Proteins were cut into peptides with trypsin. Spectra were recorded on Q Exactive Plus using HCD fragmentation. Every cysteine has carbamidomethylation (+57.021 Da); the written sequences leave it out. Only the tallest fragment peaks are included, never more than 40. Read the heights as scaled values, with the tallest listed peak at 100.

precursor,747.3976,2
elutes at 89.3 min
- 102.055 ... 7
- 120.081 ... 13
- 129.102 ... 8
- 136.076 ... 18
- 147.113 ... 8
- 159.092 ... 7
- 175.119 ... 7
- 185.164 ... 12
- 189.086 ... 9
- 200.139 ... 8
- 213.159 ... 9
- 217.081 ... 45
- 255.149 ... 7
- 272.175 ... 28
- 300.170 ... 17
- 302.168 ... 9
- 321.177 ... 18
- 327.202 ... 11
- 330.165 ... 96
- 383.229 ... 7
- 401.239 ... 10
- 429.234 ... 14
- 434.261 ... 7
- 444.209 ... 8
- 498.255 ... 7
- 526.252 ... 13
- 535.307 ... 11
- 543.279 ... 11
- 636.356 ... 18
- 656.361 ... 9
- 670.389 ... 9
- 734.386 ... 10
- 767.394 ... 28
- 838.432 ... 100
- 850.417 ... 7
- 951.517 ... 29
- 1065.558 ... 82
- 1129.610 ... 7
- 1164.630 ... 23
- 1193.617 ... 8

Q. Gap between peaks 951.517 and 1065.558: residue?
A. Measured gap 114.041 versus residue mass 114.043: a match to asparagine (N).

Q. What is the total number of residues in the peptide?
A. 14 residues long.

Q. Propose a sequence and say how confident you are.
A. TDLVNIAMTTLSSK
Confidence in the match: 99%

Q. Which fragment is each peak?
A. 129.102 (y1-H2O) | 147.113 (y1) | 185.164 (LV-CO internal) | 189.086 (a2) | 213.159 (LV internal) | 217.081 (b2) | 302.168 (a3) | 321.177 (y3) | 327.202 (LVN internal) | 330.165 (b3) | 401.239 (a4) | 429.234 (b4) | 434.261 (y4) | 526.252 (b5-NH3) | 535.307 (y5) | 543.279 (b5) | 636.356 (y6) | 656.361 (b6) | 767.394 (y7) | 838.432 (y8) | 951.517 (y9) | 1065.558 (y10) | 1164.630 (y11)

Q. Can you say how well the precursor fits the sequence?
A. The error is 0.0 ppm, given a calculated m/z of 747.3976.

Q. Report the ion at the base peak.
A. Assignment for m/z 838.432: y8, i.e. the last 8 residues (AMTTLSSK), charge 1+.

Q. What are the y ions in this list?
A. y1, y3, y4, y5, y6, y7, y8, y9, y10 and y11.